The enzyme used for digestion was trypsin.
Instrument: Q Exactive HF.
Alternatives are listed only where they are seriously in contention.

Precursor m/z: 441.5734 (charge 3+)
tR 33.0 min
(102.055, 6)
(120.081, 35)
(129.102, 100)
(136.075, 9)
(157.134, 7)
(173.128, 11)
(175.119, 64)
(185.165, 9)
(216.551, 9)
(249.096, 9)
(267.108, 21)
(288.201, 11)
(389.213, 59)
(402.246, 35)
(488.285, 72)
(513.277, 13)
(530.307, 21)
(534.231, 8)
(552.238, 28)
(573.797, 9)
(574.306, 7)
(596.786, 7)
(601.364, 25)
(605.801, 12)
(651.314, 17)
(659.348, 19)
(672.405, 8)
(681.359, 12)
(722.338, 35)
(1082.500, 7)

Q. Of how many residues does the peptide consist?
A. It has 12 residues.

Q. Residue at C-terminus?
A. Arginine, written R.

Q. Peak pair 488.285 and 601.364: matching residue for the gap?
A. The peaks are 113.079 apart, matching leucine or isoleucine (L/I) with residue mass 113.084.

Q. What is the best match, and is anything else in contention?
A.
- EHVGEVALVVDR [very high]

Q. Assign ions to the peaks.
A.
m/z 175.119: y1
m/z 389.213: y3
m/z 488.285: y4
m/z 601.364: y5
m/z 672.405: y6
m/z 267.108: b2
m/z 552.238: b5
m/z 651.314: b6
m/z 722.338: b7
m/z 249.096: b2-H2O
m/z 534.231: b5-H2O
m/z 102.055: a1

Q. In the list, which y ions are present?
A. y1, y3, y4, y5 and y6.

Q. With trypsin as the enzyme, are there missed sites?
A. No.